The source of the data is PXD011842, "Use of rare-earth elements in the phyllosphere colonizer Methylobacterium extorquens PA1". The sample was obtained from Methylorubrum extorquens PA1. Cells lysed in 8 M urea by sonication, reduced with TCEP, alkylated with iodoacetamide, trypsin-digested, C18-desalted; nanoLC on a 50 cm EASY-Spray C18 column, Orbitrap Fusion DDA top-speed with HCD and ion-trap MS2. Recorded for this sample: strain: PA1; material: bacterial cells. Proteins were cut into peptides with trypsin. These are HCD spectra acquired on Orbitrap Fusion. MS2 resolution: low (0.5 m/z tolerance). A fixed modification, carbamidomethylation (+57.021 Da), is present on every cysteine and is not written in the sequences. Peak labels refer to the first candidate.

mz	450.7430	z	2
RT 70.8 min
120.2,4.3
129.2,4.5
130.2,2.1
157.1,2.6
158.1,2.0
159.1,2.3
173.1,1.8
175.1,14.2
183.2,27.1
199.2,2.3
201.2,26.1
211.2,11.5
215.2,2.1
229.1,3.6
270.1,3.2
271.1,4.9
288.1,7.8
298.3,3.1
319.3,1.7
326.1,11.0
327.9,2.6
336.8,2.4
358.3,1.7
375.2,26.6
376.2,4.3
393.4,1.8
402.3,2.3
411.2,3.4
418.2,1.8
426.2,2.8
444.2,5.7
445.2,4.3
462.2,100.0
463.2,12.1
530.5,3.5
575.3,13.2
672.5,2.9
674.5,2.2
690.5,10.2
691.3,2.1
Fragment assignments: 175.1 (y1+ +R); 375.2 (y3+ +SL); 462.2 (y4+ +S); 575.3 (y5+ +L); 690.5 (y6+ +D); 211.2 (b2+ +(pyro)-QV); 326.1 (b3+ +D); 157.1 (y1-H2O+); 270.1 (y2-H2O+); 271.1 (y2-NH3+); 444.2 (y4-H2O+); 183.2 (a2+); 411.2 (a4+); 376.2 (y3+ isotope); 463.2 (y4+ isotope); 691.3 (y6+ isotope)
Peptide: (pyro)-QVDLSSLR
Confidence: firm
Lower-ranked matches: none close
Modifications: cyclisation to pyroglutamate on the N-terminus; Chemical formula: C38H65N11O14; Error: +0.2 ppm; Matched intensity: 73%; Backbone bonds with an ion: 5 of 7; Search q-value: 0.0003; Neutral mass: 899.471 Da